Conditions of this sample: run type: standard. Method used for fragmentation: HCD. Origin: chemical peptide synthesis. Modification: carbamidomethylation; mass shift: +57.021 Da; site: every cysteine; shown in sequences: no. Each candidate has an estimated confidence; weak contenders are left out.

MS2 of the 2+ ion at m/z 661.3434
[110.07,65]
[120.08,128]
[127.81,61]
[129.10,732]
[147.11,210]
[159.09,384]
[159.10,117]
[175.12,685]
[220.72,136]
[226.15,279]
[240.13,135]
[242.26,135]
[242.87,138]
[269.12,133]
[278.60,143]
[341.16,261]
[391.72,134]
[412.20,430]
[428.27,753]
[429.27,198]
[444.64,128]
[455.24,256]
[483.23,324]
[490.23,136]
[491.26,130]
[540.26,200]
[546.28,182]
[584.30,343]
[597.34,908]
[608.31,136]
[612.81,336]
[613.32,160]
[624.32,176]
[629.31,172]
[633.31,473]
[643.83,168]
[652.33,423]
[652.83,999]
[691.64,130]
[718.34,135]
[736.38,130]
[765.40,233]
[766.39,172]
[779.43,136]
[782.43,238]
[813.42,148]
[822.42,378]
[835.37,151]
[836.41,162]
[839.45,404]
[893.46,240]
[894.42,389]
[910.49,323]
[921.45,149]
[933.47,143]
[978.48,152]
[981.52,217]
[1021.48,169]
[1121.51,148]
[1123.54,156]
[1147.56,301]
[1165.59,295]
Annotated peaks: 175.12 y1, 428.27 y3, 782.43 y7, 391.72 y7^2, 839.45 y8, 910.49 y9, 981.52 y10, 491.26 y10^2, 584.30 y11^2, 612.81 y12^2, 341.16 b3, 412.20 b4, 483.23 b5, 540.26 b6, 894.42 b10, 1147.56 b12, 765.40 y7-17, 822.42 y8-17, 893.46 y9-17, 455.24 a5, 652.33 precursor-18^2, 652.83 precursor-17^2, 608.31 PGAEPR internal, 159.09 W immonium
ID: PGWAAGPGAEPRR
Estimated confidence: almost certain
Modifications: none
Formula: C58H88N20O16
Calculated mass: 1320.6687 Da
Backbone bonds with an ion: 8 of 12
Stretches of unproven order: P7-E10, P11-R12